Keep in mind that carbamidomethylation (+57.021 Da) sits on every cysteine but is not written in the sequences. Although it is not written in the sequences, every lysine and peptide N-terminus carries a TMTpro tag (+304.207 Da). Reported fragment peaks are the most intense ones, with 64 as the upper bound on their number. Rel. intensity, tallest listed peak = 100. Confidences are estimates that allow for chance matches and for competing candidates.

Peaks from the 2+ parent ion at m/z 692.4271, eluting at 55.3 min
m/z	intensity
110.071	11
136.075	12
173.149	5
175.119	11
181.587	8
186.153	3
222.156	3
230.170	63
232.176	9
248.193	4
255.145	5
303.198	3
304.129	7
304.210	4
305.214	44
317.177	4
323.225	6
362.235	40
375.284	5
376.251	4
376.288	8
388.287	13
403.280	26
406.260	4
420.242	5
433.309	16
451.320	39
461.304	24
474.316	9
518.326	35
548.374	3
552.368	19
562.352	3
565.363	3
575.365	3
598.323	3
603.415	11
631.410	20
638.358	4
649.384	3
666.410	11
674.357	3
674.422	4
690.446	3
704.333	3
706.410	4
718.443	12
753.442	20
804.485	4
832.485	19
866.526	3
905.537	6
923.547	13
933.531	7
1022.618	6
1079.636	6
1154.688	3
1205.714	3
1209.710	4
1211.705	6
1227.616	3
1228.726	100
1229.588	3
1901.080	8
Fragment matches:
- 305.214: cleaved tag
- 362.235: b1
- 433.309: a2
- 451.320: y1
- 461.304: b2
- 518.326: b3
- 552.368: y2
- 603.415: a4
- 631.410: b4
- 649.384: y3-NH3
- 666.410: y3
- 690.446: a5
- 718.443: b5
- 753.442: y4
- 804.485: a6
- 832.485: b6
- 866.526: y5
- 905.537: y6-H2O
- 923.547: y6
- 933.531: b7
- 1022.618: y7
Proposed peptide: GVGLSNTK (0.99)
Mods: only the fixed ones; Elemental formula: C48[13C]14H108N12[15N]4O18; Precursor mass error: +1.3 ppm; Bonds covered: 7 of 7; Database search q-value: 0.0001

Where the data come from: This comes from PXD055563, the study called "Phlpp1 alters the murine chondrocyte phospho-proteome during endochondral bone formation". The analysed material came from Mus musculus. Sample details: material: chondrocytes; extract: total protein (unenriched); fraction: 12. Proteins were subjected to digestion with trypsin. Source instrument: Orbitrap Fusion Lumos.